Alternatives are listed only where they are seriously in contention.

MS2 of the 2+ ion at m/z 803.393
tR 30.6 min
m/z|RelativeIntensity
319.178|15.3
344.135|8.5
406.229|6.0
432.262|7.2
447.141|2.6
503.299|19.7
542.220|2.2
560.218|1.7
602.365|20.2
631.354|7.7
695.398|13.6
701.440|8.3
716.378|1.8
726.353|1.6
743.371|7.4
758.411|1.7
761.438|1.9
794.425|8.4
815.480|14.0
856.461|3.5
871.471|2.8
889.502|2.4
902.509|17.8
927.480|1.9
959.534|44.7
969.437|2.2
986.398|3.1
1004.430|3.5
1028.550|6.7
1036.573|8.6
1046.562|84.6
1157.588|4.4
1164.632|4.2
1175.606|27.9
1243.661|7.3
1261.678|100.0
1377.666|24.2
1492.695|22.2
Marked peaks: 319.178 y3 +GSR; 432.262 y4 +L; 503.299 y5 +A; 602.365 y6 +V; 701.440 y7 +V; 815.480 y8 +N; 902.509 y9 +S; 959.534 y10 +G; 1046.562 y11 +S; 1175.606 y12 +E; 1377.666 y14 +DS; 1492.695 y15 +D; 560.218 b5; 1004.430 b10; 1028.550 y11-H2O; 1157.588 y12-H2O; 542.220 b5-H2O; 986.398 b10-H2O; 447.141 internal DDSE
Plausible peptides:
* IDDSESGSNVVALGSR (very high)
PTMs: none | Monoisotopic mass: 1604.7642 Da | Share of listed intensity explained: 63% | Observed mass: 1604.771 Da | Order taken from the database: D3-S4, G14-R16
Looks chimeric with: TNKPQFQEIIASTK, charge 2, m/z 802.94; its peaks: 716.378 b6; 889.502 y8; 1036.573 y9; 1164.632 y10

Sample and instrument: The sample under study is from Arabidopsis thaliana. The sample: strain: Col-0; time: 2.5 weeks growth; medium: soil, 16 hour photoperiod. Proteolytic enzyme: trypsin. Mass spectrometer: Q Exactive.